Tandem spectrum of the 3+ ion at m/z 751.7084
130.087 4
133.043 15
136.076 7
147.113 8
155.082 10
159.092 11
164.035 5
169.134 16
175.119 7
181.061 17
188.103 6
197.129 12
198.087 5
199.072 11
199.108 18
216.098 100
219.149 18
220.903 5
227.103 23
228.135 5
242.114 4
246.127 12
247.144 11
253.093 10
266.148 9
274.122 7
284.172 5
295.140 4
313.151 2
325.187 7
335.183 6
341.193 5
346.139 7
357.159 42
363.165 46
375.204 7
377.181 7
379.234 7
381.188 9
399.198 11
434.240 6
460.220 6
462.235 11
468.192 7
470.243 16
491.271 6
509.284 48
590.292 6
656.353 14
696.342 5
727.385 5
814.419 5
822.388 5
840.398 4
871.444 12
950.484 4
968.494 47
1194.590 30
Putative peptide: SQFVQPVC[Carbamidomethyl]LPEPGSAFPAGHK, 99%
Molecular formula: C102H153N27O29S; Theoretical neutral mass: 2252.1048 Da; Bond coverage: 14 of 20; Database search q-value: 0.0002; Protein: Serine protease HGFAC (HGFAC, A0A3Q2HCG1); Position in protein: 588-608; Neutral mass: 2252.103 Da; Residues the ladder does not order: S1-Q2, P6-L9, P10-E11, P17-A18
Explained peaks:
130.087 4 y1-NH3
133.043 15 Imm-C(cam)
136.076 7 unknown
147.113 8 y1
155.082 10 int PG
159.092 11 unknown
164.035 5 unknown
169.134 16 int PV-CO
175.119 7 unknown
181.061 17 unknown
188.103 6 a2
197.129 12 int PV
198.087 5 b2-H2O
199.072 11 b2-NH3
199.108 18 int PE-CO
216.098 100 b2
219.149 18 int FV-CO
220.903 5 unknown
227.103 23 int PE
228.135 5 int VQ
242.114 4 int PGS
246.127 12 int C[Carbamidomethyl]L-CO
247.144 11 int FV
253.093 10 unknown
266.148 9 unknown
274.122 7 int C[Carbamidomethyl]L
284.172 5 y2
295.140 4 unknown
313.151 2 int PGSA
325.187 7 int VQP
335.183 6 unknown
341.193 5 y3
346.139 7 b3-NH3
357.159 42 int PVC[Carbamidomethyl]
363.165 46 b3
375.204 7 int QFV
377.181 7 unknown
379.234 7 unknown
381.188 9 unknown
399.198 11 y8-NH3^2
434.240 6 a4
460.220 6 int PGSAF
462.235 11 b4
468.192 7 unknown
470.243 16 int PVC[Carbamidomethyl]L
491.271 6 unknown
509.284 48 y5
590.292 6 b5
656.353 14 y6
696.342 5 int PVC[Carbamidomethyl]LPE
727.385 5 y7
814.419 5 y8
822.388 5 unknown
840.398 4 unknown
871.444 12 y9
950.484 4 y10-H2O
968.494 47 y10
1194.590 30 y12

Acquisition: Organism of origin: Equus caballus. Sample details: material: synovial fluid; health: osteoarthritis; extract: ProteoMiner low-abundance protein enrichment, on-bead tryptic digest. The peptides result from digestion with trypsin. Data were collected on Q Exactive.